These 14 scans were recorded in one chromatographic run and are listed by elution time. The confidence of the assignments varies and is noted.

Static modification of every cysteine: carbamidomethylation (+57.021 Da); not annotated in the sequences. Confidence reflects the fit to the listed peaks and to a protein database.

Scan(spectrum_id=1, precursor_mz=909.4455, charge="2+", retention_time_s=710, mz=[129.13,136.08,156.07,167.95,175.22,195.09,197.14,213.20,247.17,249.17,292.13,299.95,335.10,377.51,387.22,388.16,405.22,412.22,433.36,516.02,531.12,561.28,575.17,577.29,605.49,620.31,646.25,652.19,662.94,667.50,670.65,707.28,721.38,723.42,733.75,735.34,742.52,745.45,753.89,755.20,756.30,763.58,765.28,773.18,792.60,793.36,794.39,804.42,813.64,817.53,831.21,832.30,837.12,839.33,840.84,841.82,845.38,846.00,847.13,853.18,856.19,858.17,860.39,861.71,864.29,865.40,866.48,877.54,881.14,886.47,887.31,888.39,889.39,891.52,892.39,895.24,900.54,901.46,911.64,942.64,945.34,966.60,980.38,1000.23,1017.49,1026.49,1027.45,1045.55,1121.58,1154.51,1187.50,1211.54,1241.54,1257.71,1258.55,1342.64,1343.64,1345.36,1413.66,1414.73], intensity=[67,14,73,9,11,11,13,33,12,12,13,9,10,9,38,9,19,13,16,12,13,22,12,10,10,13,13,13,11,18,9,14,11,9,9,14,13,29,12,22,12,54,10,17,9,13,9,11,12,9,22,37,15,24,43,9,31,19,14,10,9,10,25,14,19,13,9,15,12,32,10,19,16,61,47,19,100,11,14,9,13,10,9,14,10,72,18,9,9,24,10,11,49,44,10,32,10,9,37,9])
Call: KYLATSQPRPDSSSSGH
Confidence in the match: 99%
Mass error: +3.3 ppm
Identified fragments:
mz,ion
900.54,parent-H2O 2+
156.07,y1
1026.49,y10
1241.54,y12
1257.71,b11
387.22,y4
1413.66,y14
213.20,y2
1342.64,y13
845.38,y16 2+
1154.51,y11
561.28,y6
405.22,b3
1027.45,y10 M+1
136.08,immonium Y
292.13,b2
195.09,y2-H2O
1343.64,y13 M+1
1258.55,b11 M+1
577.29,b5
792.60,b7
1045.55,b9

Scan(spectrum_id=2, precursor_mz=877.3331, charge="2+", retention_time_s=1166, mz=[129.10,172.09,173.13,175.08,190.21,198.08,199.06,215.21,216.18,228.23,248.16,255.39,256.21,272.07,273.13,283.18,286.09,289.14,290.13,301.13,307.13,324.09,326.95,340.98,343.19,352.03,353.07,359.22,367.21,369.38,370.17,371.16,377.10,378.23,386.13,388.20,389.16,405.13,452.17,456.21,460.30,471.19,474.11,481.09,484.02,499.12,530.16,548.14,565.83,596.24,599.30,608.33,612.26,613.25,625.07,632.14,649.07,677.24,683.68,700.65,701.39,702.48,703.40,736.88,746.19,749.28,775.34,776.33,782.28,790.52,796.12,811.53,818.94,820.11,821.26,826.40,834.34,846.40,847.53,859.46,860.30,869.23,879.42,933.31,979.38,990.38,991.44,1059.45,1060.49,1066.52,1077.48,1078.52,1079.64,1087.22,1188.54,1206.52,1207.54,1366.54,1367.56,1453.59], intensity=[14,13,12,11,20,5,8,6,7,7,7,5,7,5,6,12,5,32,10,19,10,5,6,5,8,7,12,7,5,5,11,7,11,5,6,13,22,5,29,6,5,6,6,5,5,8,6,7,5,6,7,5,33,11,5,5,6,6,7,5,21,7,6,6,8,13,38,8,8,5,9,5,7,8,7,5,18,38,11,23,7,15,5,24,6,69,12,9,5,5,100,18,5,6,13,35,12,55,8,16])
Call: N[+0.9840]GQSCESGSAYCYGGR
Confidence in the match: 95%
Mass error: +2.8 ppm
Identified fragments:
mz,ion
1077.48,y10
990.38,y9
1366.54,y12
846.40,y7
775.34,y6
1206.52,y11
612.26,y5
289.14,y3
452.17,y4
933.31,y8
301.13,b3
1078.52,y10 M+1
1453.59,y13
1188.54,y11-H2O
388.20,b4
991.44,y9 M+1
1207.54,y11 M+1
283.18,b3-H2O
175.08,y1
847.53,y7 M+1
370.17,b4-H2O
613.25,y5 M+1
1059.45,y10-H2O
820.11,y15 2+
746.19,b7-H2O
782.28,y14-H2O 2+
1367.56,y12 M+1
776.33,y6 M+1
548.14,b5
821.26,b8
530.16,b5-H2O
273.13,a3
979.38,b10
215.21,y2-NH3
677.24,b6
272.07,y3-NH3

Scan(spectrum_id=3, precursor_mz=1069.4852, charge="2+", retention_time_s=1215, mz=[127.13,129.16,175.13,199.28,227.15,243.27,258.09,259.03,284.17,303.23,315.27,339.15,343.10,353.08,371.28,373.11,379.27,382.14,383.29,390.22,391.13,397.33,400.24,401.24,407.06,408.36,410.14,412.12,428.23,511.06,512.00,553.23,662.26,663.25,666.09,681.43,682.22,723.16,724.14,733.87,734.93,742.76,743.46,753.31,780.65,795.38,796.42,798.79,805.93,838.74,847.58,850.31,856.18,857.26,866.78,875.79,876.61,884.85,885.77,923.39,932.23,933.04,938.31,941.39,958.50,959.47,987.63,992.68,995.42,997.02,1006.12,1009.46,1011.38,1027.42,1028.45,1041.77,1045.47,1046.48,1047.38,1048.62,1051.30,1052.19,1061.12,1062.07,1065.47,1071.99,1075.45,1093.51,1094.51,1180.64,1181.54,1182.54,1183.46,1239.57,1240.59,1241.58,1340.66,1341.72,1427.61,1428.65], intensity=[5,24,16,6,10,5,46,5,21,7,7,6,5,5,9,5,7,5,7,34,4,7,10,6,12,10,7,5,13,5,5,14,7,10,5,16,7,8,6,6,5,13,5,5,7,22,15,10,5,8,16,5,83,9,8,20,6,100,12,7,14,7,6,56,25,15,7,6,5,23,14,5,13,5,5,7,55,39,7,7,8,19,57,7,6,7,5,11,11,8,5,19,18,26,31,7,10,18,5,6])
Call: GAELGPEGSTGHSYNQYSQR
Confidence in the match: 99%
Mass error: +4.6 ppm
Identified fragments:
mz,ion
884.85,y16 2+
856.18,y15 2+
941.39,y7-NH3 or y17 2+
1045.47,y8
258.09,b3
1046.48,y8 M+1
390.22,y3
1239.57,y10
958.50,y7
129.16,b2
795.38,y6
1182.54,y9
1183.46,y9 M+1
175.13,y1
681.43,y5
959.47,y7 M+1
553.23,y4
742.76,y13 2+
428.23,b5
1093.51,b12
1340.66,y11
663.25,y5-H2O or b14-H2O 2+
400.24,a5
371.28,b4
1180.64,b13
410.14,b5-H2O
303.23,y2
1065.47,a12
1181.54,b13 M+1
1027.42,y8-H2O
373.11,y3-NH3
1075.45,b12-H2O
1427.61,y12
391.13,y3 M+1

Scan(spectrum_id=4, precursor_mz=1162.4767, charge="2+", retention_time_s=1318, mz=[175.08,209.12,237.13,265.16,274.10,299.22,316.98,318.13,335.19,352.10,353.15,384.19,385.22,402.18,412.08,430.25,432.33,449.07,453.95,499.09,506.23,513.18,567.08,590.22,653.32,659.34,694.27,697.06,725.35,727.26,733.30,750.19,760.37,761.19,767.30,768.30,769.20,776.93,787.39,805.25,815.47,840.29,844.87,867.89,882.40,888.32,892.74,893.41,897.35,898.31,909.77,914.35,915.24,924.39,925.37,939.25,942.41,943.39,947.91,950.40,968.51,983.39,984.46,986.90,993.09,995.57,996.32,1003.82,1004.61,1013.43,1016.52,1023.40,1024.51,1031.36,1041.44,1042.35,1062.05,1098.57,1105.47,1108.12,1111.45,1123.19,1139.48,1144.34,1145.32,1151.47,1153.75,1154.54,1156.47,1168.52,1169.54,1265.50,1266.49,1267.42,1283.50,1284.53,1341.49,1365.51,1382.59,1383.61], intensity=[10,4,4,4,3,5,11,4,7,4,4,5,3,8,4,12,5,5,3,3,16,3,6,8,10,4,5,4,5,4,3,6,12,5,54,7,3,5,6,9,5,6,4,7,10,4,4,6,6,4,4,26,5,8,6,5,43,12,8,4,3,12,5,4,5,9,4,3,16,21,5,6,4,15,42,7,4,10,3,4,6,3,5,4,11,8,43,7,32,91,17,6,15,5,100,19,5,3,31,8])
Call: GGSDLCSQHVN[+0.9840]GQTDNFGNCR
Confidence in the match: 99%
Mass error: +2.0 ppm
Identified fragments:
mz,ion
1283.50,y11
1168.52,y10
767.30,y6
1153.75,parent-H2O 2+
942.41,b9
1041.44,b10
1156.47,b11
1382.59,y12
914.35,a9
1013.43,a10
1284.53,y11 M+1
1169.54,y10 M+1
506.23,y4
1004.61,y17 2+
1266.49,y11-NH3
983.39,y8
760.37,y13 2+
430.25,b5
943.39,b9 M+1
316.98,b4
653.32,y5
175.08,y1
882.40,y7
995.57,b19 2+ or y17-H2O 2+
805.25,b8
402.18,a5
924.39,b9-H2O
947.91,y16 2+
1151.47,y10-NH3
590.22,b6
1383.61,y12 M+1
335.19,y2
1042.35,b10 M+1
867.89,y15 2+
768.30,y6 M+1
1111.45,y9
1265.50,y11-H2O
1023.40,b10-H2O
787.39,b8-H2O
1139.48,b11-NH3
1267.42,y11-NH3 M+1
299.22,b4-H2O
1341.49,b13
984.46,y8 M+1
659.34,b7-H2O
1365.51,y12-NH3
1105.47,y19 2+

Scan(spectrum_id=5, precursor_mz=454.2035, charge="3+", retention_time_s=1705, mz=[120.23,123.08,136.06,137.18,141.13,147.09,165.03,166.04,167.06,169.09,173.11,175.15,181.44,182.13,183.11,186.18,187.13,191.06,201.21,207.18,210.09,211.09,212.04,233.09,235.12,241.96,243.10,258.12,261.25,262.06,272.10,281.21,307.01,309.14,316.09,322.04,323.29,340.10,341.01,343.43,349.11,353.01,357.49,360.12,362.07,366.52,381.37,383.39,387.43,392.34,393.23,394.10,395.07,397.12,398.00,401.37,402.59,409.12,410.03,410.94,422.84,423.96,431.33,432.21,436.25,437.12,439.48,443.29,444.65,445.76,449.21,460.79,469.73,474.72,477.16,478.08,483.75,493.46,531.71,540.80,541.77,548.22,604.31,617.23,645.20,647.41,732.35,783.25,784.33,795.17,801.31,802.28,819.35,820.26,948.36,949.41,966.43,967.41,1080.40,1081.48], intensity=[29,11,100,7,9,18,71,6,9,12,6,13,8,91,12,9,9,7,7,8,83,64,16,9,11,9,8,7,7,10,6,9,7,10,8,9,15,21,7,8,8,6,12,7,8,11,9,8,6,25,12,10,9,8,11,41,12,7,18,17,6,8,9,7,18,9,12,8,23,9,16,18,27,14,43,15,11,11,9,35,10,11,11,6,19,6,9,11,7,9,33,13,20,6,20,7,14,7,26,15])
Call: DSHHPASSFNVY
Confidence in the match: 99%
Mass error: +3.2 ppm
Identified fragments:
mz,ion
136.06,immonium Y
182.13,y1
165.03,y1-NH3
477.16,b4
401.37,b8-H2O 2+
540.80,b10 2+
801.31,b8-H2O
1080.40,b10
340.10,b3
819.35,b8
948.36,b9-H2O
645.20,b6
449.21,a4
323.29,b6 2+
1081.48,b10 M+1
478.08,b4 M+1
966.43,b9
474.72,b9-H2O 2+
802.28,b8-H2O M+1
483.75,b9 2+
281.21,y2
732.35,b7
531.71,b10-H2O 2+
967.41,b9 M+1
949.41,b9-H2O M+1
820.26,b8 M+1

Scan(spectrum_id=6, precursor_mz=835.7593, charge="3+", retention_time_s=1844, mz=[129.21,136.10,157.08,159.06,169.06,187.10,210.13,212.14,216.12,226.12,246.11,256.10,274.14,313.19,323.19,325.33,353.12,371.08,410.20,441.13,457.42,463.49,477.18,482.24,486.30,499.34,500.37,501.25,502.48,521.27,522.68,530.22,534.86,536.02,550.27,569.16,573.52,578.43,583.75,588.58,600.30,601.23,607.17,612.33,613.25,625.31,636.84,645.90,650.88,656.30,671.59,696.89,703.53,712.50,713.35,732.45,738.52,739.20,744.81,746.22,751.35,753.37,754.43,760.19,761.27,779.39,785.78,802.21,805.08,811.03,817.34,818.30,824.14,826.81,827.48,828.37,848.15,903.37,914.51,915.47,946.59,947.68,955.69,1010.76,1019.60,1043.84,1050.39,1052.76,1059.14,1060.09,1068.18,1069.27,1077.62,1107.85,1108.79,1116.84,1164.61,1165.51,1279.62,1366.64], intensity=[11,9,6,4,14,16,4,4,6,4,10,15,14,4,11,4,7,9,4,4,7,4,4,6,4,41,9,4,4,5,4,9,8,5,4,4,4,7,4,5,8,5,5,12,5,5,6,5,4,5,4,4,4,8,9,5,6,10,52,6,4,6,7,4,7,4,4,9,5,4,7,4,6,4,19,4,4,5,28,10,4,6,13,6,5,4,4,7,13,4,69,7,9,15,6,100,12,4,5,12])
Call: [+27.9949]-SASPPQSQSKLSDSYSNTLPVRK
Confidence in the match: 85%
Mass error: +2.1 ppm
Identified fragments:
mz,ion
1116.84,y20 2+
1068.18,y19 2+
744.81,y20 3+
499.34,y4
914.51,y8
827.48,y7
187.10,b2
256.10,b3-H2O
274.14,b3
169.06,b2-H2O
1059.14,y19-H2O 2+
955.69,y17 2+
1366.64,y12
612.33,y5
1164.61,y10
915.47,y8 M+1
246.11,a3
713.35,y6
371.08,b4
1077.62,y9
136.10,immonium Y
500.37,y4 M+1
712.50,y19 3+
353.12,b4-H2O
482.24,y4-NH3
613.25,y5 M+1
1019.60,y18 2+
1279.62,y11
1165.51,y10 M+1
828.37,y7 M+1
159.06,a2

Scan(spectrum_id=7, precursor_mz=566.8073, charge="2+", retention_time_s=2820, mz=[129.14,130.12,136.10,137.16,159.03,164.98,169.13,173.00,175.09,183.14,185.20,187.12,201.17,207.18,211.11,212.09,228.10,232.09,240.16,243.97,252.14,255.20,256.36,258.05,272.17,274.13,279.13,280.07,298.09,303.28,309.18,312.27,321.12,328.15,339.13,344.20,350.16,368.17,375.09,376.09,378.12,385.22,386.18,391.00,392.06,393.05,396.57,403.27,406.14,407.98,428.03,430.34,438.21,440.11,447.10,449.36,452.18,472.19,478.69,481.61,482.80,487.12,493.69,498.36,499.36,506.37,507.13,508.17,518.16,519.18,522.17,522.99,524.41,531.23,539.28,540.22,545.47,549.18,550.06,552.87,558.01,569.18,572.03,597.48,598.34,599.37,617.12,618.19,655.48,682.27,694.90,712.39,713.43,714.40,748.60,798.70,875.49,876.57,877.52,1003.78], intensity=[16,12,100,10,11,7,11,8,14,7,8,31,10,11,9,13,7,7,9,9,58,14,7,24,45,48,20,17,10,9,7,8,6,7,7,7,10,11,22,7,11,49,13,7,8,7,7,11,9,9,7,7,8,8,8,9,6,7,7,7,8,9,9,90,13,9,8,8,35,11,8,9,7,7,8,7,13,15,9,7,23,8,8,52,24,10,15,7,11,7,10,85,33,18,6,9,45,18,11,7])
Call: EGAYDVILPR
Confidence in the match: 99%
Mass error: +6.7 ppm
Identified fragments:
mz,ion
136.10,immonium Y
498.36,y4
712.39,y6
597.48,y5
385.22,y3
272.17,y2
875.49,y7
518.16,b5-H2O
713.43,y6 M+1
187.12,b2
598.34,y5 M+1
258.05,b3
558.01,parent-H2O 2+
876.57,y7 M+1
175.09,y1
386.18,y3 M+1
499.36,y4 M+1
368.17,y3-NH3
159.03,a2
519.18,b5-H2O M+1
169.13,b2-H2O
240.16,b3-H2O
508.17,a5
438.21,y7 2+

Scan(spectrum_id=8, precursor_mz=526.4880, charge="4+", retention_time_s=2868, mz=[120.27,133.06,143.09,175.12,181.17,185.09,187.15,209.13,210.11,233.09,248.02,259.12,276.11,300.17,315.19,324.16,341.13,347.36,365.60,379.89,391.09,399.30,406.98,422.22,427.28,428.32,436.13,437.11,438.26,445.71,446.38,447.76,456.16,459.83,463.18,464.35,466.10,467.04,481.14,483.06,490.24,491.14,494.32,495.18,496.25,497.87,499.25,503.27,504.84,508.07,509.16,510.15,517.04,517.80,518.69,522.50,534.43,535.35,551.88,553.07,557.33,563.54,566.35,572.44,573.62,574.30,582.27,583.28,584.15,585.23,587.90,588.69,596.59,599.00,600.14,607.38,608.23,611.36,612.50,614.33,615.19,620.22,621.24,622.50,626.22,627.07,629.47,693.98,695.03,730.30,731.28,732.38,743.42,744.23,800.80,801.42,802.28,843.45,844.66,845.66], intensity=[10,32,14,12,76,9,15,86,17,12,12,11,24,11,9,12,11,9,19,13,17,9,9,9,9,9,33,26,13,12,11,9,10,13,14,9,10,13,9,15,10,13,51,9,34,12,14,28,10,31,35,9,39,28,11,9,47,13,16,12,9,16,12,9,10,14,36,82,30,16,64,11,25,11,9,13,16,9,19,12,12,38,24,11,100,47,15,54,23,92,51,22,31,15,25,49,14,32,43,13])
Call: EPDCDVYRSHLFFCTR selected as M+1
Confidence in the match: 99%
Identified fragments:
mz,ion
626.22,y14 3+
730.30,y5
209.13,b2-H2O
583.28,y4
587.90,y13 3+
693.98,y10 2+
731.28,y5 M+1
534.43,y8 2+ or y12 3+
496.25,y11 3+
436.13,y3
843.45,y6
743.42,y11 2+
584.15,y4 M+1
276.11,y2
612.50,y9 2+
175.12,y1
120.27,immonium F

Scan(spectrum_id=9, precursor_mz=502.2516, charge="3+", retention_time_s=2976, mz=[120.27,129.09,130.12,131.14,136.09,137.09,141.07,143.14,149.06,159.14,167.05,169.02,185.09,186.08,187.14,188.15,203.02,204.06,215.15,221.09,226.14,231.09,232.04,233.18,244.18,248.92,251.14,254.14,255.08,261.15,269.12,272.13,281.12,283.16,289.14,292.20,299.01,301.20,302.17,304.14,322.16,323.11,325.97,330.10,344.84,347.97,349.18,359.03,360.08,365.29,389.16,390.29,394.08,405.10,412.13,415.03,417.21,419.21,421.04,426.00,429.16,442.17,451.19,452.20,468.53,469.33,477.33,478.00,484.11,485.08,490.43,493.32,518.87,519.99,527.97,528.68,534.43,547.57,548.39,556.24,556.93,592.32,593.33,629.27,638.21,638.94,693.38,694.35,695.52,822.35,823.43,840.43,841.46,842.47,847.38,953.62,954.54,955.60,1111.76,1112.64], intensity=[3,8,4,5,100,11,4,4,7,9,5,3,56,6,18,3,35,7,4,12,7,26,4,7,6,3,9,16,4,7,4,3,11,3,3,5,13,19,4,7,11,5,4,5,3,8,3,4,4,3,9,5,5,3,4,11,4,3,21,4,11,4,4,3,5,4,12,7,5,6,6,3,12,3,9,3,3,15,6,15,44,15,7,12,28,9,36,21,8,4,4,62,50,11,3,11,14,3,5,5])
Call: DDYGTIFTYKGPK
Confidence in the match: 99%
Mass error: +5.6 ppm
Identified fragments:
mz,ion
136.09,immonium Y
840.43,y7
693.38,y6
203.02,a2
638.21,y11 2+
231.09,b2
694.35,y6 M+1
421.04,y7 2+
301.20,y3
556.24,y10 2+
592.32,y5
477.33,y8 2+
518.87,y9-H2O 2+
281.12,y7 3+
429.16,y4
953.62,y8
527.97,y9 2+
129.09,y1-H2O
593.33,y5 M+1
244.18,y2
394.08,b3
451.19,b4
283.16,y3-H2O

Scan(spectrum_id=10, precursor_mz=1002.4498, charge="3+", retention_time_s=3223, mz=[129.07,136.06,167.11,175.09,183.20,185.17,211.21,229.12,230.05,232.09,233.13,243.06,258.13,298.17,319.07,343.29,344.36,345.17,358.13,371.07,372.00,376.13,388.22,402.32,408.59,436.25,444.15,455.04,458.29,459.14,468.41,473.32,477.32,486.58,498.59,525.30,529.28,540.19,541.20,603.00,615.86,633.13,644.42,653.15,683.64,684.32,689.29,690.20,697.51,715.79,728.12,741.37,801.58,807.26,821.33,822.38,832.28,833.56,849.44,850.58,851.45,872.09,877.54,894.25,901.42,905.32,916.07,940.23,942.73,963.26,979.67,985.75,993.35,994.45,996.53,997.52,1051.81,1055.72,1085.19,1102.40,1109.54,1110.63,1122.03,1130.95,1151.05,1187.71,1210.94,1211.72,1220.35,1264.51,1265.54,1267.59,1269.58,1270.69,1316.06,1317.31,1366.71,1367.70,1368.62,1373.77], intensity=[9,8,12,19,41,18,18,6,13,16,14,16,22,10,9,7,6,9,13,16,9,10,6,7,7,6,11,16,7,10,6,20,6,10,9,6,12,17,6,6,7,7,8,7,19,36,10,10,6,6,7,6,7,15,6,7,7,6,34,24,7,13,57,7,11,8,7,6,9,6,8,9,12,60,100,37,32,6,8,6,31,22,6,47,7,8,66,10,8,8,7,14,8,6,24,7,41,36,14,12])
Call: EMDPICGTNGKSYAN[+0.9840]PCIFCSEKLGR
Confidence in the match: 35%
Lower-ranked matches: EMDPICGTN[+0.9840]GKSYANPCIFCSEKLGR (30%)
Too few site-determining ions to place the modification firmly.
Identified fragments for the leading candidate:
mz,ion
996.53,y8
1210.94,y21 2+
994.45,y17 2+
877.54,y23 3+
1130.95,y20 2+
1366.71,y11
997.52,y8 M+1
1367.70,y11 M+1
684.32,y11 2+
849.44,y7
1051.81,y18 2+
1109.54,y9
1316.06,y23 2+
850.58,y7 M+1
1110.63,y9 M+1
473.32,y4
175.09,y1
232.09,y2
243.06,b2-H2O
358.13,b3-H2O
689.29,y6
376.13,b3
345.17,y3 or y6 2+
1269.58,y10
136.06,immonium Y
1270.69,y10 M+1
741.37,y12 2+

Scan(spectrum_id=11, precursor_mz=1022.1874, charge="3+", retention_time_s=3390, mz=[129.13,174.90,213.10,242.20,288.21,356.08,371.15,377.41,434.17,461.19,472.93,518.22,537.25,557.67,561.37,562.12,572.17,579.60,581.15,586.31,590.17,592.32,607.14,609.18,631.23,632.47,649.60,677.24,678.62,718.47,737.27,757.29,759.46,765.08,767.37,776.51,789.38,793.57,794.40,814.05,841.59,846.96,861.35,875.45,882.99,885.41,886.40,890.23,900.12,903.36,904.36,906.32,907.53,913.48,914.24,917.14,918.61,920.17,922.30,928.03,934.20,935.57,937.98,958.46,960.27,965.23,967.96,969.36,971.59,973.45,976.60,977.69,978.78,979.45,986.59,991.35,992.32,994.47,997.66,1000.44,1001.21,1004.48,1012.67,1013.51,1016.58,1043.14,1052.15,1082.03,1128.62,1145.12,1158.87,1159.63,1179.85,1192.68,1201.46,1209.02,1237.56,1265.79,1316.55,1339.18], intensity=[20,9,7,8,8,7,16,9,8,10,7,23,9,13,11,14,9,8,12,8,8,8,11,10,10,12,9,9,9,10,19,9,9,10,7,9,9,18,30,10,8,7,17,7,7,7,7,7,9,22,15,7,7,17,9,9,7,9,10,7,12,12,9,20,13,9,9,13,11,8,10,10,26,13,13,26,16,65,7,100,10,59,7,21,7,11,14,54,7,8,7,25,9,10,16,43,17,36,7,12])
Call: no reliable match

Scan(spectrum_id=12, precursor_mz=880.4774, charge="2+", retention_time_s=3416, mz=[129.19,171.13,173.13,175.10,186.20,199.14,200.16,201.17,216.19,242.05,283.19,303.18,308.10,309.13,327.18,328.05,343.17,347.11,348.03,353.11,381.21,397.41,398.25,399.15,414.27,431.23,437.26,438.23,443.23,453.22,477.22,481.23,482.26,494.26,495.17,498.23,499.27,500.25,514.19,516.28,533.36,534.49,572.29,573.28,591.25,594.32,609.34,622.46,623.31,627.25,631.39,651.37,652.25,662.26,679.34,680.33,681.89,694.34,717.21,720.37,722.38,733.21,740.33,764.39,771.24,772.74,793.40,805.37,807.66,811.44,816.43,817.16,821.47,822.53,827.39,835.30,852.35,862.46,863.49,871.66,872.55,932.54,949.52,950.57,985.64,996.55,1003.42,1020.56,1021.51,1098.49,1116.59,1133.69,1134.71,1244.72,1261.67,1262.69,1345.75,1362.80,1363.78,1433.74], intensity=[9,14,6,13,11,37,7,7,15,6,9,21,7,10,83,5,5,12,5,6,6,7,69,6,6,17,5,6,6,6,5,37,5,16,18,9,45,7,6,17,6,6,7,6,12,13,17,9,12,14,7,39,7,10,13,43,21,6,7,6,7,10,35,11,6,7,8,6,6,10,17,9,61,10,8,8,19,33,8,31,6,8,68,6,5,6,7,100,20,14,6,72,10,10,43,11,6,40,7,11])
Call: [+27.9949]-GLQATQLAQGLGYKGAR
Confidence in the match: 90%
Mass error: +1.5 ppm
Identified fragments:
mz,ion
1020.56,y10
327.18,b3
1133.69,y11
398.25,b4
949.52,y9
821.47,y8
499.27,b5
1261.67,y12
1362.80,y13
651.37,y6
199.14,b2
481.23,b5-H2O
740.33,b7
871.66,parent-H2O 2+
681.89,y13 2+
303.18,y3
1021.51,y10 M+1
609.34,b6-H2O
431.23,y4
171.13,a2
627.25,b6
594.32,y5
175.10,y1
1433.74,y14
764.39,y7
1262.69,y12 M+1
811.44,b8
309.13,b3-H2O
1134.71,y11 M+1
822.53,y8 M+1
1244.72,y12-NH3
793.40,b8-H2O
932.54,y9-NH3
500.25,b5 M+1
631.39,y12 2+
652.25,y6 M+1
722.38,b7-H2O
1363.78,y13 M+1
1345.75,y13-NH3
399.15,b4 M+1
996.55,b10
1116.59,y11-NH3
381.21,b4-NH3
950.57,y9 M+1
414.27,y4-NH3

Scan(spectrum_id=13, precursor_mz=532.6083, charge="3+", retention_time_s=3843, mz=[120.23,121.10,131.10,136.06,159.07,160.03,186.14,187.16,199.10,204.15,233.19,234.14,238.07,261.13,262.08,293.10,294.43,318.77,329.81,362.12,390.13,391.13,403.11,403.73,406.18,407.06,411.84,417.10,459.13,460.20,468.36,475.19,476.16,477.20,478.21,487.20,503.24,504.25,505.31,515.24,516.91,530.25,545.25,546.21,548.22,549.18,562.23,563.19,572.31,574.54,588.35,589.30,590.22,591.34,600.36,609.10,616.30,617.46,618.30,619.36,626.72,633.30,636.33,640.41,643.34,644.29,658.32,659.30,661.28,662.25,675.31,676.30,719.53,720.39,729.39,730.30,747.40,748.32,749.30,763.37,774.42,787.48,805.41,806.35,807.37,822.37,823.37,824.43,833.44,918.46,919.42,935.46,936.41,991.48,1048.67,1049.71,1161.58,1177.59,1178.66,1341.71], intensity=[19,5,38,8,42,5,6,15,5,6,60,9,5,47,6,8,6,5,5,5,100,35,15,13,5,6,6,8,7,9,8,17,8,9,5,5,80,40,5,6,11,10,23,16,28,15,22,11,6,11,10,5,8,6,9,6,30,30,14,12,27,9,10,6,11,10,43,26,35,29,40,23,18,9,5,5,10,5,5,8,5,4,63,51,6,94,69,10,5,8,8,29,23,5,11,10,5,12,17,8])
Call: ASPYEIIFLRDSQG
Confidence in the match: 99%
Mass error: +2.5 ppm
Identified fragments:
mz,ion
822.37,y7
658.32,y6-NH3
159.07,b2
675.31,y6
131.10,a2
661.28,b6
935.46,y8
548.22,b5
545.25,y5-NH3
676.30,y6 M+1
562.23,y5
719.53,y12 2+
1177.59,y10
1048.67,y9
643.34,b6-H2O
563.19,y5 M+1
530.25,b5-H2O
633.30,a6
468.36,y8 2+
136.06,immonium Y
918.46,y8-NH3
763.37,y13 2+
186.14,y2-H2O
411.84,y7 2+
204.15,y2
406.18,y4
238.07,b3-H2O
774.42,b7

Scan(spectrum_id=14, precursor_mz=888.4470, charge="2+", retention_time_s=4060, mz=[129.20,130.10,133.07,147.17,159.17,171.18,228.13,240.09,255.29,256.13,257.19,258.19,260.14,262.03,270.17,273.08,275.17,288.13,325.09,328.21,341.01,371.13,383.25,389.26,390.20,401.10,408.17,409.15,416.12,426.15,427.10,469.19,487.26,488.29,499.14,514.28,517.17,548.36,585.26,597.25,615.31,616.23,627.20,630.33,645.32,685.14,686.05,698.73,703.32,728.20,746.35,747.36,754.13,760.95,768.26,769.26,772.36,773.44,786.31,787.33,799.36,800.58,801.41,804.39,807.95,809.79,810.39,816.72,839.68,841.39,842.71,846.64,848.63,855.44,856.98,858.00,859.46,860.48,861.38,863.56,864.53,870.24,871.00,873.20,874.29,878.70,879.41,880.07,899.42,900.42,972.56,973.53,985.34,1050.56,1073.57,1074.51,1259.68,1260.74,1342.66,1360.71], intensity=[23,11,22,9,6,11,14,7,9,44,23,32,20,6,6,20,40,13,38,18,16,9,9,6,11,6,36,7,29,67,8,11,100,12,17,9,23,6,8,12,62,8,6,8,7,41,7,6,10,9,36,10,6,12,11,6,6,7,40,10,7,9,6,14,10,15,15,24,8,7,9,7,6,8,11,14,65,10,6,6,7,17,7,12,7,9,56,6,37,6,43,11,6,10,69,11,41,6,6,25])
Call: [+27.9949]-NLCTWTILMKPDQK
Confidence in the match: 80%
Identified fragments:
mz,ion
487.26,y4
1073.57,y9
859.46,y7
615.31,y5
879.41,parent-H2O 2+
256.13,b2
972.56,y8
1259.68,y10
275.17,y2
786.31,b6-H2O
899.42,b7-H2O
746.35,y6
416.12,b3
1360.71,y11
517.17,b4
499.14,b4-H2O
804.39,b6
228.13,a2
488.29,y4 M+1
760.95,y12 2+
390.20,y3
1074.51,y9 M+1
973.53,y8 M+1
469.19,y4-H2O
860.48,y7 M+1
747.36,y6 M+1
703.32,b5
147.17,y1
630.33,y10 2+
616.23,y5 M+1
645.32,b10 2+
841.39,y7-H2O
1260.74,y10 M+1
159.17,immonium W
1342.66,y11-H2O

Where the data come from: The sample was taken from Sus scrofa domesticus. Conditions of this sample: strain: Duroc; material: seminal plasma extracellular vesicles; method: nano-LC C18, Orbitrap Fusion Lumos, positive mode, data-dependent acquisition. The protease here was trypsin. Precursor fragmentation: HCD. Fragment masses are of low resolution, good to about 0.5 m/z.